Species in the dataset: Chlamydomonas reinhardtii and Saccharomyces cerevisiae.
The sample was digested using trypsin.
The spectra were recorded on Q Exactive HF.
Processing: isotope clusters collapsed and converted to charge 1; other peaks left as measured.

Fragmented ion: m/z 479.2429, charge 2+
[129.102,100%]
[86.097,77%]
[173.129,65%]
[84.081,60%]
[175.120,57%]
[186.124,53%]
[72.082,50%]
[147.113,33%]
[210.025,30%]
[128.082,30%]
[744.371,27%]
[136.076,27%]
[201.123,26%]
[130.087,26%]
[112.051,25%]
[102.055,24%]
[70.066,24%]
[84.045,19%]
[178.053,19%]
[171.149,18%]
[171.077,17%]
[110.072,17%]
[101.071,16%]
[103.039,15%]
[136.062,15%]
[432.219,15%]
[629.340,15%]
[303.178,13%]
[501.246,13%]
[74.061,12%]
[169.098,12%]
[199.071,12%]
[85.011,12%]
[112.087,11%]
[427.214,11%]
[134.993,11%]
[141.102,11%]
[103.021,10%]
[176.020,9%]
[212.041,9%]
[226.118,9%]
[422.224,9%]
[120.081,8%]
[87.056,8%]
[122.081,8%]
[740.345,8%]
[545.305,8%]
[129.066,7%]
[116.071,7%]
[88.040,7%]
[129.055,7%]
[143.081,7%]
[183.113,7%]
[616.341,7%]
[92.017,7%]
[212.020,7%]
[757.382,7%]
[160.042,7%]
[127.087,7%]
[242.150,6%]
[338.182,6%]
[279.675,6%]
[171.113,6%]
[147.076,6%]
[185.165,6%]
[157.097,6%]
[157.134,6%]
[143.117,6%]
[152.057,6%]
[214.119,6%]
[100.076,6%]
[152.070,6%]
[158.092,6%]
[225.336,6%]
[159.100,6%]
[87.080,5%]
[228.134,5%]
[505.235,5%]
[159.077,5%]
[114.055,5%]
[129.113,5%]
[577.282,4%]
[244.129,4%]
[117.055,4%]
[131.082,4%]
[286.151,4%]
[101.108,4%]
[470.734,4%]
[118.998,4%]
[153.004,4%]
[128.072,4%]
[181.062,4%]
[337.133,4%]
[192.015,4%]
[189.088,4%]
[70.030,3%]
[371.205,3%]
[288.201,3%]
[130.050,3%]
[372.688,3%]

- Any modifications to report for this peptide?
  Negative.

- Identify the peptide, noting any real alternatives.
  NVDKYYR
ID confidence: high, 99%
Competing matches: none

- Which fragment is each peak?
  immonium V 72.08, immonium K-NH3 84.08, a1 87.06, immonium D 88.04, immonium K 101.11, immonium R-NH3 112.09, immonium R 129.11, immonium Y 136.08, y1-NH3 158.09, y1 175.12, a2 186.12, b2 214.12, y2 338.18, y5²⁺ 372.69, y6²⁺ 422.22, precursor-NH3²⁺ 470.73, y3 501.25, y4 629.34, y5 744.37

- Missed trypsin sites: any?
  Yes, 1; the enzyme did not cut after K4.

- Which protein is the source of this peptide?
  Choline/ethanolaminephosphotransferase 1 (EPT1, P22140, Saccharomyces cerevisiae), residues 239 to 245.